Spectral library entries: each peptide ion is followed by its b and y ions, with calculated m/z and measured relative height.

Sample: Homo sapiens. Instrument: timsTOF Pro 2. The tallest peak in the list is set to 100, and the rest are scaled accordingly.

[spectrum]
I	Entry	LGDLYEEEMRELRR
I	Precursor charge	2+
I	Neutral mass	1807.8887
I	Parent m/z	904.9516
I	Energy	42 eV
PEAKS
444.304,95 [y3]
562.287,100 [b5]
820.372,52 [b7]
860.488,83 [y6]
1634.784,24 [b13]
1638.790,55 [y12]

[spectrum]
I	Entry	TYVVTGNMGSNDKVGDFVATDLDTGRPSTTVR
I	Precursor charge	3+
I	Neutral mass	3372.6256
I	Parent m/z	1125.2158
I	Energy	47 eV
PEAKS
463.255,43 [b4]
487.773,74 [y9^2+]
601.828,93 [y11^2+]
621.324,18 [b6]
709.865,38 [y13^2+]
868.452,93 [y16^2+]
1004.011,49 [y19^2+]
1124.504,100 [b11]
1125.572,87 [y21^2+]
1200.555,43 [b23^2+]
1226.109,54 [y23^2+]
1254.620,39 [y24^2+]
1377.162,79 [y26^2+]
1405.672,59 [y27^2+]

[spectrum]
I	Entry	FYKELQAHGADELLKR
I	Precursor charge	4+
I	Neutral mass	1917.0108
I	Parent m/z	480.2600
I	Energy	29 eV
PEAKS
303.214,28 [y2]
311.139,60 [b2]
416.298,100 [y3]
451.259,81 [y8^2+]
519.788,61 [y9^2+]
529.382,72 [y4]
568.277,42 [b4]
630.804,29 [b11^2+]
658.425,11 [y5]
773.452,34 [y6]
844.489,11 [y7]
901.510,70 [y8]
1038.569,11 [y9]

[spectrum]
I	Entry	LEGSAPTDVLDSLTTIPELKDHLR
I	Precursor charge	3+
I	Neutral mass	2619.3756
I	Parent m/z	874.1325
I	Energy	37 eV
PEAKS
243.134,100 [b2]
300.155,12 [b3]
387.187,47 [b4]
425.262,11 [y3]
458.225,57 [b5]
504.285,85 [y8^2+]
611.351,27 [y10^2+]
661.875,26 [y11^2+]
875.989,58 [y15^2+]
925.523,70 [y16^2+]
1007.563,23 [y8]
1033.560,11 [y18^2+]
1082.086,62 [y19^2+]
1098.531,23 [b11]
1117.605,14 [y20^2+]
1120.647,70 [y9]
1161.121,12 [y21^2+]
1189.632,26 [y22^2+]
1221.695,50 [y10]
1254.153,12 [y23^2+]
1322.743,11 [y11]

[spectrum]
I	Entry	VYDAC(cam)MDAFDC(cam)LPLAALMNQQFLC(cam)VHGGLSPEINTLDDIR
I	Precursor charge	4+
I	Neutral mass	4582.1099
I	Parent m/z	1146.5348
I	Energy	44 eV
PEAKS
449.203,36 [b4]
593.309,72 [y10^2+]
609.234,45 [b5]
1142.573,97 [y20^2+]
1206.602,26 [y21^2+]
1263.624,100 [y22^2+]
1385.686,22 [y24^2+]
1421.205,42 [y25^2+]
1461.548,26 [b12]
1499.770,25 [y14]
1671.685,57 [b14]

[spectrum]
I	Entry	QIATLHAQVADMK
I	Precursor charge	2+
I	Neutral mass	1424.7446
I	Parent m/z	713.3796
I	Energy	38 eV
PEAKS
242.150,19 [b2]
278.153,95 [y2]
313.187,13 [b3]
393.180,72 [y3]
414.235,35 [b4]
464.217,56 [y4]
527.319,19 [b5]
563.286,41 [y5]
664.378,20 [b6]
691.344,45 [y6]
735.415,28 [b7]
762.381,72 [y7]
863.473,8 [b8]
899.440,100 [y8]
962.542,18 [b9]
1012.524,29 [y9]
1033.579,8 [b10]
1113.572,48 [y10]
1148.606,49 [b11]
1184.609,60 [y11]
1279.646,7 [b12]
1297.693,9 [y12]

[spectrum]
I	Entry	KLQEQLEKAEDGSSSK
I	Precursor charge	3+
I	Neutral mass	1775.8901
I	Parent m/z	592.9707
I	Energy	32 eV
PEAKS
242.186,21 [b2]
321.177,8 [y3]
408.209,18 [y4]
454.720,35 [y9^2+]
465.230,100 [y5]
499.287,14 [b4]
534.806,53 [b9^2+]
580.257,53 [y6]
599.327,23 [b10^2+]
639.812,23 [y12^2+]
704.334,53 [y13^2+]
709.300,62 [y7]
740.430,36 [b6]
768.363,62 [y14^2+]
780.337,34 [y8]
815.900,9 [b15^2+]
824.905,32 [y15^2+]
869.473,43 [b7]
908.432,7 [y9]
1037.475,36 [y10]
1150.559,18 [y11]
1407.660,23 [y13]

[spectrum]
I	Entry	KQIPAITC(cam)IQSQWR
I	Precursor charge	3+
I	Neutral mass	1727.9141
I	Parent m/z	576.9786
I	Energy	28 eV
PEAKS
234.152,46 [b4^2+]
352.677,81 [y5^2+]
370.245,82 [b3]
409.219,16 [y6^2+]
489.257,87 [y3]
538.335,100 [b5]
576.289,40 [y4]
651.419,90 [b6]
680.346,37 [y11^2+]
704.347,94 [y5]
752.466,82 [b7]
817.432,57 [y6]
912.497,69 [b8]
977.462,58 [y7]
1025.581,19 [b9]
1078.510,58 [y8]